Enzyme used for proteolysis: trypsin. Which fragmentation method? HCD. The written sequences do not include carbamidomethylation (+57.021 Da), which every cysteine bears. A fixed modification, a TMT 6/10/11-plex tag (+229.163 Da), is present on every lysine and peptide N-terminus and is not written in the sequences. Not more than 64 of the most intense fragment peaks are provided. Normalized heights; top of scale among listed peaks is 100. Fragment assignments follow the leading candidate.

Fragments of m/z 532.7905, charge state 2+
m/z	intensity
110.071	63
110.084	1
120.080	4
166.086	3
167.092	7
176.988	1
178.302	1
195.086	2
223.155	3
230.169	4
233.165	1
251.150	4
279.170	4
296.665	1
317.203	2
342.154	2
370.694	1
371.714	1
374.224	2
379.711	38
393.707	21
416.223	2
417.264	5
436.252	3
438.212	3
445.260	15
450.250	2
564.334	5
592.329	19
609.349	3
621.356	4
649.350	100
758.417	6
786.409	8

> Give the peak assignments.
166.086 → y1 +F
279.170 → y2 +L
317.203 → b1 +S
374.224 → b2 +G
445.260 → b3 +A
592.329 → b4 +F
649.350 → b5 +G
786.409 → b6 +H
393.707 → b6 2+
450.250 → b7 2+ +L
417.264 → a3
564.334 → a4
621.356 → a5
758.417 → a6
167.092 → int(GH-CO)
195.086 → int(GH)
223.155 → int(HL-CO)
251.150 → int(HL)
342.154 → int(FGH)
110.071 → immonium H
120.080 → immonium F
230.169 → cleaved tag

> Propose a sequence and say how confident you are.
{"SGAFGHLF": "99%"}

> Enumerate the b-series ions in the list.
b1, b2, b3, b4, b5, b6 and b7.

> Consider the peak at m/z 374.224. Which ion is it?
At m/z 374.224: b2, corresponding to the first 2 residues (SG), charge 1+.

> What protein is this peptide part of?
Tubulin beta-3 chain (TUBB3, Q13509, Homo sapiens), residues 78 to 85; the same sequence is also encoded elsewhere (other genes: 1).